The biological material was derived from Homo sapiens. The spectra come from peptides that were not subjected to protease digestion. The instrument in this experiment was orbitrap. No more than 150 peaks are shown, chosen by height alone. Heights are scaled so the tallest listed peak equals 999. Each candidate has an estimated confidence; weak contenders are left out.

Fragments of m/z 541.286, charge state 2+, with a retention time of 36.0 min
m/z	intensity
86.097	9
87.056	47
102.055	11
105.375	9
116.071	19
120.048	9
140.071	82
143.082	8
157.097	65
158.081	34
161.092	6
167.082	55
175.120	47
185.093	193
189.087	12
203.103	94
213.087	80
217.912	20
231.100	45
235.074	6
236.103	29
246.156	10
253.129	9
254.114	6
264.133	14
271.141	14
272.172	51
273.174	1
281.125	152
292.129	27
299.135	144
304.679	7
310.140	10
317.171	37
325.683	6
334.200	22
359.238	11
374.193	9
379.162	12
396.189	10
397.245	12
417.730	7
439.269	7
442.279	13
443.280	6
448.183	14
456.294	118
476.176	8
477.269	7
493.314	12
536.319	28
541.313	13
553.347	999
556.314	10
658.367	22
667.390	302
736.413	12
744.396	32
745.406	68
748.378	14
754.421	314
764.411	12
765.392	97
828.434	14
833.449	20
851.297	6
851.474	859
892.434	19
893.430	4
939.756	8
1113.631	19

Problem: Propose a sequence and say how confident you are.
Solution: ETPSNPPLAR
Probability correct: 0.99

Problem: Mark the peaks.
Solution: [(86.097, "immonium L/I"), (87.056, "immonium N"), (102.055, "a1"), (157.097, "internal PS-CO"), (167.082, "internal PS-H2O"), (175.120, "y1"), (185.093, "internal PS"), (203.103, "a2"), (213.087, "b2-H2O"), (231.100, "b2"), (246.156, "y2"), (281.125, "internal PSN-H2O"), (299.135, "internal PSN"), (310.140, "b3-H2O"), (325.683, "y6-NH3^2"), (334.200, "y6^2"), (359.238, "y3"), (396.189, "internal PSNP"), (417.730, "y8-NH3^2"), (439.269, "y4-NH3"), (456.294, "y4"), (536.319, "y5-NH3"), (553.347, "y5"), (667.390, "y6"), (736.413, "y7-H2O"), (754.421, "y7"), (851.474, "y8")]

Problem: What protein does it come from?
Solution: Acetyl-CoA carboxylase 2 (ACACB, O00763), residues 636 to 645.

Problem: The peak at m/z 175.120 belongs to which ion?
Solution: That's y1 at m/z 175.120, in other words the last residue (R), charge 1+.

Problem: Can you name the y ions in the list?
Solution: y1, y2, y3, y4, y5, y6, y7 and y8.

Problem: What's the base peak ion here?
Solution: The m/z 553.347 peak is y5, meaning the last 5 residues (PPLAR), charge 1+.